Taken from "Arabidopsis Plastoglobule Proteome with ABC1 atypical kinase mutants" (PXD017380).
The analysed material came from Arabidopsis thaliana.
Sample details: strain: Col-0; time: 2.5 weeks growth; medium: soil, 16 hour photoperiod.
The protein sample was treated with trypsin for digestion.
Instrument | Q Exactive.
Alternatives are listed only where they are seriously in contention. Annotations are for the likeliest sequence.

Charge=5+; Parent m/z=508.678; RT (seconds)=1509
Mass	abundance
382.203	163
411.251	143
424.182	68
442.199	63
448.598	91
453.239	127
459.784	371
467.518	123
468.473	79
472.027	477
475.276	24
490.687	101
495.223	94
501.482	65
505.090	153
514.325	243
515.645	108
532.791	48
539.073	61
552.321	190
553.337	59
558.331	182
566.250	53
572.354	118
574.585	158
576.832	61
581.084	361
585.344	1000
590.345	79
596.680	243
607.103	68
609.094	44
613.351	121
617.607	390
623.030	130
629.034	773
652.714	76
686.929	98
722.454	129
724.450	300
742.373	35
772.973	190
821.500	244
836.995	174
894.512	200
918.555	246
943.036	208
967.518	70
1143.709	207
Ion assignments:
411.251	y7^2+
424.182	b5-H2O
442.199	b5
459.784	y8^2+
495.223	b6-H2O
515.645	y14^3+
558.331	y16^3+
566.250	b7-H2O
572.354	y10^2+
596.680	y17^3+
629.034	y18^3+
652.714	y19^3+
686.929	y12^2+
722.454	y13^2+
724.450	y6
772.973	y14^2+
821.500	y7
836.995	y16^2+
894.512	y17^2+
918.555	y8
943.036	y18^2+
1143.709	y10
Shortlist:
#1 DSPAAAAAPDGATATKPKPPPIGPK(cam)R (prob. 0.35)